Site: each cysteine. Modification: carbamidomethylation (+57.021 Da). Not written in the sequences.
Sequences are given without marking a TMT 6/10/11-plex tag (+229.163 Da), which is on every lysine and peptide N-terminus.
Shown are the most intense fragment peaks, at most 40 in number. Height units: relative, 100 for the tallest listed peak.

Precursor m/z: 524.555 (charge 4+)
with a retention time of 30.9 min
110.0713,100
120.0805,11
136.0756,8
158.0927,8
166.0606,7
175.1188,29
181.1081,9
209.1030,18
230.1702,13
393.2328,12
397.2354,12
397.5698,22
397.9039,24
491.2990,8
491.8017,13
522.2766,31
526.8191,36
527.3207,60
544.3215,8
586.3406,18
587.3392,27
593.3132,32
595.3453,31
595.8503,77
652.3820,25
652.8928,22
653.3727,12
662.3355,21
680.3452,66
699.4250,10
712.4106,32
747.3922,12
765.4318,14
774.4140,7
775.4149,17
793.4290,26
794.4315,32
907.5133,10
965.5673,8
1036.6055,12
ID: YEASLIHALRPAGAQLR (0.99)
Modifications: only the fixed ones | Formula: C91[13C]4H156N27[15N]O25 | Matched intensity: 56% | Measured neutral mass: 2094.191 Da | Order taken from the database: L9-R10, P11-A12, G13-L16
Fragment assignments:
m/z 110.0713: imm. H
m/z 136.0756: imm. Y
m/z 158.0927: y1-NH3
m/z 175.1188: y1
m/z 181.1081: internal HA-CO
m/z 209.1030: internal HA
m/z 230.1702: tag ion
m/z 393.2328: b1
m/z 397.2354: y11+++
m/z 491.2990: y9++
m/z 522.2766: b2
m/z 526.8191: y10++
m/z 544.3215: y5
m/z 593.3132: b3
m/z 595.3453: y11++
m/z 662.3355: b4-H2O
m/z 680.3452: b4
m/z 712.4106: y7
m/z 765.4318: a5
m/z 775.4149: b5-H2O
m/z 793.4290: b5

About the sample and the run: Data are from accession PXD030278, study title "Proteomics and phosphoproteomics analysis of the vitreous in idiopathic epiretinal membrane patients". The analysed material came from Homo sapiens. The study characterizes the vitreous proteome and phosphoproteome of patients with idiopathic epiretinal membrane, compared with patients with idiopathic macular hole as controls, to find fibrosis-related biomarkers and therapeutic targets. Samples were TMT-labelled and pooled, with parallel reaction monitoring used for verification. Conditions of this sample: material: vitreous humor. The digest was prepared with trypsin. Fragmentation by HCD; spectra measured on Orbitrap Exploris 480.